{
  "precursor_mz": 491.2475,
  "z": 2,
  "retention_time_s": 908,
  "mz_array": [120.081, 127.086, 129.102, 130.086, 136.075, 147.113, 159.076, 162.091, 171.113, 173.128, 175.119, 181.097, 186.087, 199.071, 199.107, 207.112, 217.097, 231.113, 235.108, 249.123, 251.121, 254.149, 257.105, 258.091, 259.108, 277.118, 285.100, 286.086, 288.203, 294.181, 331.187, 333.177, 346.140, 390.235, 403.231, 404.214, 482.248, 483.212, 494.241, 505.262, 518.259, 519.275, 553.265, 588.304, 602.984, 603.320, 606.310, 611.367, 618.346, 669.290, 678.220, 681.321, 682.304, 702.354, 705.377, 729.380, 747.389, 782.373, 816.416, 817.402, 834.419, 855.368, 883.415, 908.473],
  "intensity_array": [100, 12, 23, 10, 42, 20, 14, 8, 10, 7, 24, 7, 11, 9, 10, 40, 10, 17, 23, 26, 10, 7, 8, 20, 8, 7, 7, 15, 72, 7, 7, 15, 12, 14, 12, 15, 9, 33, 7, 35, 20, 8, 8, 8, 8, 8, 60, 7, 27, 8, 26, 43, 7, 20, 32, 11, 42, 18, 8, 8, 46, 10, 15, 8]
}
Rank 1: FSELTAE(+57.02)K
Assignment confidence: probable, 90%
Mods: carbamidomethylation on E7
Molecular formula: C43H68N10O16
Precursor mass error: -1.0 ppm
Backbone bonds with an ion: 7 of 7
Taxon: Homo sapiens
Ions assigned:
y_1	147.113
y_2	333.177
y_3	404.214
y_4	505.262
y_5	618.346
y_6	747.389
y_7	834.419
b_2	235.108
y_1-H2O	129.102
y_1-NH3	130.086
y_6-H2O	729.380
y_7-H2O	816.416
b_2-H2O	217.097
b_3-H2O	346.140
a_2	207.112
p-H2O(2+)	482.248
immonium F	120.081

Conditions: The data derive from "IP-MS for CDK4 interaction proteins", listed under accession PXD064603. Species: Homo sapiens. Conditions of this sample: strain: HEK-293T; material: cells; genotype: Flag-CDK4 overexpression; treatment: anti-Flag immunoprecipitation; time: 48 h after transfection; extract: Flag M2-agarose pull-down, SDS-PAGE. Protease used: trypsin. Tandem mass spectra were obtained on Orbitrap Fusion Lumos by means of HCD fragmentation.